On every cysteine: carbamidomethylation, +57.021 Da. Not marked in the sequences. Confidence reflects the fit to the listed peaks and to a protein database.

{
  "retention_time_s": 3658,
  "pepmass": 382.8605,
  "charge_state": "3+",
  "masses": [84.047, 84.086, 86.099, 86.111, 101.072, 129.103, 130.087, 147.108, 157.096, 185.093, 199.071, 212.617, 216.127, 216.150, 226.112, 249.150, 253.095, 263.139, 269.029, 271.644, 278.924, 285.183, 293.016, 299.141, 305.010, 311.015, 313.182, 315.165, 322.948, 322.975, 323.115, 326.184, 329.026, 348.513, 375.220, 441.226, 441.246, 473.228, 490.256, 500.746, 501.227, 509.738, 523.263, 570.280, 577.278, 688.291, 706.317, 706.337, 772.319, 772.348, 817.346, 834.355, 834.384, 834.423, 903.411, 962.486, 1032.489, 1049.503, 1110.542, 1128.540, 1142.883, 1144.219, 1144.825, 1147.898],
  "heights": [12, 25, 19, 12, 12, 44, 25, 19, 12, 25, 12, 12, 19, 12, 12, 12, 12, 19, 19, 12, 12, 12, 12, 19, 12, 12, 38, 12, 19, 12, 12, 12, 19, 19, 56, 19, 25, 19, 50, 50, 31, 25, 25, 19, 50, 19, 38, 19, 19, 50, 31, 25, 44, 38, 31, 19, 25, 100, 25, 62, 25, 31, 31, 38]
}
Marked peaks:
- 1049.50: y9
- 375.22: y3
- 490.26: y4
- 500.75: b9^2
- 577.28: y5
- 772.35: b7
- 129.10: y1-H2O
- 834.38: y7
- 313.18: b3
- 706.32: y6
- 817.35: y7-NH3
- 130.09: y1-NH3
- 185.09: b2
- 441.25: b4
- 1032.49: y9-NH3
- 86.10: imm L/I
- 147.11: y1
- 473.23: y4-NH3
- 570.28: b5
- 688.29: y6-H2O
- 962.49: y8
- 84.05: imm E-H2O
- 101.07: imm Q
- 157.10: b3^2
- 212.62: b4-NH3^2
- 285.18: a3
Peptide call: PSKQESDLDK
How sure: confident
Precursor mass error: +2.8 ppm
Intensity explained: 51%
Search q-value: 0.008
Neutral mass: 1145.560 Da
Termini: one end was not made by the enzyme
Order not fixed by the main ion series: L8-D9

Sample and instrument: Cleavage enzyme: trypsin.